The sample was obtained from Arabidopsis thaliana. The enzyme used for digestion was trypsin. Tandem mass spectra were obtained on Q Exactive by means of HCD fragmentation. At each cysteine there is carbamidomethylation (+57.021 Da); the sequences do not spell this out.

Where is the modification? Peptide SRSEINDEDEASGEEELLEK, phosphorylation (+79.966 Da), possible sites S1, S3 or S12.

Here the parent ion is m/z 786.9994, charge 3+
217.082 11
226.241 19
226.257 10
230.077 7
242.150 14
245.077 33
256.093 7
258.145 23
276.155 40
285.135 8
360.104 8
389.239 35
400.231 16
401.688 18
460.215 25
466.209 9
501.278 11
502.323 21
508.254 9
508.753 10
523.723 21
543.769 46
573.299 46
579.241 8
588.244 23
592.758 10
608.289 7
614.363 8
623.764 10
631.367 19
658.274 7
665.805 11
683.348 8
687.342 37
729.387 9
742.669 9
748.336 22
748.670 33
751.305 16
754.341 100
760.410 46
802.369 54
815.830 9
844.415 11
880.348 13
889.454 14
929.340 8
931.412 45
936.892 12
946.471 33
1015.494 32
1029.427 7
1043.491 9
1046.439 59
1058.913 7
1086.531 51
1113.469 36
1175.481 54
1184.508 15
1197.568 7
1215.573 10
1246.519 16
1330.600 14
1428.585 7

The modified site is S12, giving SRSEINDEDEAS(+79.97)GEEELLEK. For b7 at 802.369, b9 at 1046.439 and b10 at 1175.481, S12 gives a match and placement on S3 gives none. The signal assigned to b7 at 802.369, b9 at 1046.439 and b10 at 1175.481 is compatible with S12 and not with S1.

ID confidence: 0.99
Peaks accounted for: 276.155 -> y2; 389.239 -> y3; 502.323 -> y4; 631.367 -> y5; 760.410 -> y6; 889.454 -> y7; 946.471 -> y8; 1113.469 -> y9; 1184.508 -> y10; 592.758 -> y10²⁺; 1428.585 -> y12; 460.215 -> b4; 573.299 -> b5; 687.342 -> b6; 802.369 -> b7; 401.688 -> b7²⁺; 931.412 -> b8; 466.209 -> b8²⁺; 1046.439 -> b9; 523.723 -> b9²⁺; 1175.481 -> b10; 588.244 -> b10²⁺; 1246.519 -> b11; 623.764 -> b11²⁺; 929.340 -> b16²⁺; 258.145 -> y2-H2O; 1015.494 -> y9-H3PO4; 508.254 -> y9-H3PO4²⁺; 1086.531 -> y10-H3PO4; 543.769 -> y10-H3PO4²⁺; 1215.573 -> y11-H3PO4; 608.289 -> y11-H3PO4²⁺; 1330.600 -> y12-H3PO4; 665.805 -> y12-H3PO4²⁺; 579.241 -> b10-H2O²⁺; 658.274 -> b12-H3PO4²⁺; 751.305 -> b14-H3PO4²⁺; 815.830 -> b15-H3PO4²⁺; 880.348 -> b16-H3PO4²⁺; 936.892 -> b17-H3PO4²⁺; 754.341 -> prec-H3PO4³⁺; 217.082 -> int SE; 230.077 -> int ND; 245.077 -> int DE; 360.104 -> int DED; 508.753 -> y9-H3PO4²⁺ 13C